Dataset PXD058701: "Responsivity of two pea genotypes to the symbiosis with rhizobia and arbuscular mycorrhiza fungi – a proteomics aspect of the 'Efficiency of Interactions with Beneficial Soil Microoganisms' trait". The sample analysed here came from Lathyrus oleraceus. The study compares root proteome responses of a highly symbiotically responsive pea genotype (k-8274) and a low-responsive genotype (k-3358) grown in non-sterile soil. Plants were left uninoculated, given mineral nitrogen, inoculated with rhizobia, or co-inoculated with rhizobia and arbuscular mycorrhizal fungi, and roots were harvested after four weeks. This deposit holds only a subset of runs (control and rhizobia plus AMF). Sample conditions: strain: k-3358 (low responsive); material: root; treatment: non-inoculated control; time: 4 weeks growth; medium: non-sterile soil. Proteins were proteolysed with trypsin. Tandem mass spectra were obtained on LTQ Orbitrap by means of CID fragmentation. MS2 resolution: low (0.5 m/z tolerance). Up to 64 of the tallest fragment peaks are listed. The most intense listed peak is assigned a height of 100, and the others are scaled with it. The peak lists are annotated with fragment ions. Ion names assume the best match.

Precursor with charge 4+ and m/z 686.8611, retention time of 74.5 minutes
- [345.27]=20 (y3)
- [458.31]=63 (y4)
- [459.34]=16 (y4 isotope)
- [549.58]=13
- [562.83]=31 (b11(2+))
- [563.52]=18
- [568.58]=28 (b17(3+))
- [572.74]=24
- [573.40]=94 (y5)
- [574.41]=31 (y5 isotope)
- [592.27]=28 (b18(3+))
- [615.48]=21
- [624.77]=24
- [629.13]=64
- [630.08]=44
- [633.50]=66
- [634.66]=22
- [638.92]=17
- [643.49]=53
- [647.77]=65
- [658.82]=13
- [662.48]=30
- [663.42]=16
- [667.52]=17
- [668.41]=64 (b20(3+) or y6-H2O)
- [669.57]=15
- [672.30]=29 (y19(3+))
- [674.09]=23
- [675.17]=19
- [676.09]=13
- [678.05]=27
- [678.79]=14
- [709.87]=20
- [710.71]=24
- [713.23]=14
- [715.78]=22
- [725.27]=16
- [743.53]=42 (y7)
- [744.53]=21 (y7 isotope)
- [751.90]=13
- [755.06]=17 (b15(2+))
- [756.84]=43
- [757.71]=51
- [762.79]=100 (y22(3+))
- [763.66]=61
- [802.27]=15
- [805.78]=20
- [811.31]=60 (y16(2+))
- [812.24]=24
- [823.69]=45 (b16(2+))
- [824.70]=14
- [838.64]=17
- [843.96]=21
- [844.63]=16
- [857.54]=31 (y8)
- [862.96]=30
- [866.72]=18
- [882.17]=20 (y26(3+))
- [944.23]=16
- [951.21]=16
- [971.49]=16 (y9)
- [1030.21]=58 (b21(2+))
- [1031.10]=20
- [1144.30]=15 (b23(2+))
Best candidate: TGGPFGTIKHQAELAHGANNGLDIAVR
Match confidence: firm, 99%
Chemical formula: C119H190N38O37
Calculated mass: 2743.4154 Da
Bonds covered: 14 of 26
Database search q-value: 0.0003
Taxon: Pisum sativum
Observed mass: 2743.415 Da
Order taken from the database: G2-F5, G6-I8, K9-Q11, A12-A15, A25-R27